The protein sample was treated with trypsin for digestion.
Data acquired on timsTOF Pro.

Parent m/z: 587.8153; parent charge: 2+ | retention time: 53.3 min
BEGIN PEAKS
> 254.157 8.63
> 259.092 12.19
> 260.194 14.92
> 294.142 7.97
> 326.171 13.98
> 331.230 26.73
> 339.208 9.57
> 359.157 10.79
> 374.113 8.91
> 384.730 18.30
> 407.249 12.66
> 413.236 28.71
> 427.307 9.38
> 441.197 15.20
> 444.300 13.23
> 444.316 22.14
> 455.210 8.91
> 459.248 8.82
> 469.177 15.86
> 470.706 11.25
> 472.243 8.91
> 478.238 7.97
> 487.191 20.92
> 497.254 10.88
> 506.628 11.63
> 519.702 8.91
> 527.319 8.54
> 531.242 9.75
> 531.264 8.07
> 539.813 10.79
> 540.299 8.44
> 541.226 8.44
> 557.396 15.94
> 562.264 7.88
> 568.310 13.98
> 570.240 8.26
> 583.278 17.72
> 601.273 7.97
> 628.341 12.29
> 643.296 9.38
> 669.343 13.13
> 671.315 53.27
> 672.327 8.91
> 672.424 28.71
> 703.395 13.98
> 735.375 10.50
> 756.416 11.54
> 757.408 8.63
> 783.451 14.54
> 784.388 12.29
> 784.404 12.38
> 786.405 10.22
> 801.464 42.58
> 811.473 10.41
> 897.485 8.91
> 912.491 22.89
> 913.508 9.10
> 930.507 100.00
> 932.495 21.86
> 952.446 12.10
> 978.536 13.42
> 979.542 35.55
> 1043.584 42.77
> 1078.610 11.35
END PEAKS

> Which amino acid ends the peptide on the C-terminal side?
That is lysine (K).

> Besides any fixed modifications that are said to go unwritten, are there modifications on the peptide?
No modification to report.

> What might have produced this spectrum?
MLEEDLLALK - 99%

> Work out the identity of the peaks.
y2 (260.194), y3 (331.230), int. EED (374.113), int. DLLA (413.236), y4 (444.316), y5 (557.396), y6 (672.424), y7-18 (783.451), y7 (801.464), y8-18 (912.491), y8 (930.507), y9 (1043.584)